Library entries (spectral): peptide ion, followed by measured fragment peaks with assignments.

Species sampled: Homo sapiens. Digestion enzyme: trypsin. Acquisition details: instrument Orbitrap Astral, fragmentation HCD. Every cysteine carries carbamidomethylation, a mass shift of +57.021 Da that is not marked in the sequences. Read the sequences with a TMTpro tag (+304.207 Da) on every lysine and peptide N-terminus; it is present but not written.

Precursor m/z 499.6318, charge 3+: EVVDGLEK
110.071 4.6
120.081 4.8
143.118 12.1 [int. GL-28]
145.061 2.9 [int. DG-28]
159.091 9.3
171.112 3.0 [int. GL]
173.056 4.3 [int. DG]
194.649 4.2
215.103 7.7 [int. VD]
215.139 3.5
226.162 4.4 [y1(2+)]
230.169 10.8
232.176 4.2
233.180 6.1
240.134 6.0
258.144 3.6
272.123 3.3 [int. VDG]
281.680 11.2 [y2-18(2+)]
289.184 8.7
305.214 23.3 [intact tag]
316.703 3.1
323.224 9.3
388.289 6.3
406.261 6.4 [a1]
418.299 12.1
425.257 2.3
434.257 60.3 [b1]
450.314 6.0
451.320 100.0 [y1]
505.330 12.5 [a2]
515.312 4.7 [b2-18]
520.344 2.9
532.326 4.3
533.325 88.3 [b2]
538.353 5.5
547.339 10.2
548.344 10.4
557.676 2.7
562.351 17.4 [y2-18]
577.361 28.0
579.361 6.0
580.363 93.5 [y2]
581.325 2.6
604.402 5.9 [a3]
623.816 3.3
632.395 31.2 [b3]
649.420 7.3
676.382 14.3
691.453 3.2
693.445 3.7 [y3]
747.421 28.9 [b4]
750.468 4.3 [y4]
757.445 2.4
776.446 2.3 [a5]
777.432 4.3
787.851 2.4
803.446 2.3
804.441 76.6 [b5]
805.435 14.2
806.428 8.7
865.491 3.8 [y5]
890.519 2.3
917.530 8.9 [b6]
928.986 4.8
Estimated confidence: 99%

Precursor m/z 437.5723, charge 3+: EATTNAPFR
110.071 90.9
113.070 9.5
136.076 17.7
167.081 11.0
175.118 36.5 [y1]
210.123 23.8 [y3(2+)]
217.132 10.1
230.171 17.0
305.214 39.9 [intact tag]
322.187 27.4 [y2]
323.225 58.4
331.195 11.5
344.184 13.7 [y6-18(2+)]
370.697 17.4
391.254 10.6
399.741 9.3
402.214 16.3 [y3-17]
406.263 9.2 [a1]
407.190 13.6
407.725 9.1
416.493 13.9
419.241 78.8 [y3]
428.725 9.3
434.256 100.0 [b1]
442.581 38.2
446.289 10.6
451.321 31.5
452.280 12.0
459.282 13.1
468.761 10.4
477.275 17.3
478.457 23.6
481.931 14.3
487.290 11.9
490.275 46.8 [y4]
493.264 13.3
500.166 10.4
505.293 75.5 [b2]
508.342 21.1
511.672 10.9
517.804 13.3
519.313 17.2
524.281 13.2
537.338 21.6
568.847 10.0
576.332 20.9
587.302 12.7
588.330 16.9 [b3-18]
593.373 17.3
604.318 45.1 [y5]
629.040 9.9
631.376 11.7
635.018 10.1
645.629 14.4
663.371 10.5
678.647 15.1
684.374 9.1
689.382 11.3 [b4-18]
705.372 11.1 [y6]
707.391 14.6 [b4]
712.662 11.6
750.419 13.4
758.045 11.8
980.032 15.5
Estimated confidence: 99%